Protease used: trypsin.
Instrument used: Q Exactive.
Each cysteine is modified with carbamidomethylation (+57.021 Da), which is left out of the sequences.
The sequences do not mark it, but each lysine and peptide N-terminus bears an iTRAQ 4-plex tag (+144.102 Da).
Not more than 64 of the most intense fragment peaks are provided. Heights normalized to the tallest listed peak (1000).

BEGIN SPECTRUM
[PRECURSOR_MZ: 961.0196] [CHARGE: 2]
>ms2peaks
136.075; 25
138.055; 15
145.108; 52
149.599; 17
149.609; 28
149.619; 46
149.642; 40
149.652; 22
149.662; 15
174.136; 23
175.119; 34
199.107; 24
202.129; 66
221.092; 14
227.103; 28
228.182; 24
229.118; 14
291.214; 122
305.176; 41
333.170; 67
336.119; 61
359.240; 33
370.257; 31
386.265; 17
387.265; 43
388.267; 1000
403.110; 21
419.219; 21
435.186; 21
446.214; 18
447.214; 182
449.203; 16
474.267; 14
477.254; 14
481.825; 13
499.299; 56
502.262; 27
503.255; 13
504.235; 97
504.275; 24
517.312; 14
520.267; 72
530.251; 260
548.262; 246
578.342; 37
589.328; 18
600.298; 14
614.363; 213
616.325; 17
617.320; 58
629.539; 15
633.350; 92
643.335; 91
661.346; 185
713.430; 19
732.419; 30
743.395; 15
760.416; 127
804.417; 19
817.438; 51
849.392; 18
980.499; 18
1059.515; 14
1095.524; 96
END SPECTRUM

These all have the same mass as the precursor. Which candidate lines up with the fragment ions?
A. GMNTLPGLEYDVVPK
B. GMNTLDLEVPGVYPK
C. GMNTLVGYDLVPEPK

Candidate C, GMNTLVGYDLVPEPK. Matched b and y ions: 7 for A, 7 for B and 14 for C.

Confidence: 99%
Fragment ions:
y1 291.214
y2 388.267
y3 517.312
y4 614.363
y5 713.430
b1 202.129
b2 333.170
b3 447.214
b4 548.262
b5 661.346
b6 760.416
b7 817.438
b8 980.499
b9 1095.524
y2-H2O 370.257
y3-H2O 499.299
b4-H2O 530.251
b5-H2O 643.335
b6-NH3 743.395
a1 174.136
a2 305.176
a3 419.219
a4 520.267
a5 633.350
a6 732.419
int. PE-CO 199.107
int. GY 221.092
int. PE 227.103
int. DL 229.118
int. GYD 336.119
int. VGYD 435.186
int. GYDL 449.203
Imm-Y 136.075
intact tag 145.108